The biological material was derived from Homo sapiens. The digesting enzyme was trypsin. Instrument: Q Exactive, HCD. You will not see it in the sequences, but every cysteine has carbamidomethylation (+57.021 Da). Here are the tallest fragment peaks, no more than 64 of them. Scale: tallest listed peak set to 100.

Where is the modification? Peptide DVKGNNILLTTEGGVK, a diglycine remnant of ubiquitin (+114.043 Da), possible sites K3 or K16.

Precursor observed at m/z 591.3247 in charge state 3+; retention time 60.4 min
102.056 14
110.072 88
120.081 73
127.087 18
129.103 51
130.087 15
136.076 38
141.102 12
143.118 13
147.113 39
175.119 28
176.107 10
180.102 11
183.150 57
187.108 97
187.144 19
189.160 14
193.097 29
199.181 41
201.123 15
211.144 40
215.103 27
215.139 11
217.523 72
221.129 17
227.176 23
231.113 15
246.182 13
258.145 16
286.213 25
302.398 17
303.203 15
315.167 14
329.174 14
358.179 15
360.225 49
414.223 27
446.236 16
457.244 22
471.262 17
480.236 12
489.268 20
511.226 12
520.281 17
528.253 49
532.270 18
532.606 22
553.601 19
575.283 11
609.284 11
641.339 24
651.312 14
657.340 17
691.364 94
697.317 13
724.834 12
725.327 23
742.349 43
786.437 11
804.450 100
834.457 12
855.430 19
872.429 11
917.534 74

A modification at K3 accounts for y7 at 691.364, y8 at 804.450 and y9 at 917.534, whereas one at K16 does not. So it is K3: DVK[GG]GNNILLTTEGGVK.

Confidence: 99%
Assignments: imm. E (102.056), y1-H2O (129.103), y1-NH3 (130.087), y1 (147.113), a2 (187.108), b2 (215.103), y2 (246.182), y3 (303.203), y4 (360.225), b3 (457.244), y5-H2O (471.262), y5 (489.268), internal K[GG]GNN (528.253), y7 (691.364), b6-NH3 (725.327), b6 (742.349), y8-H2O (786.437), y8 (804.450), b7 (855.430), y9 (917.534)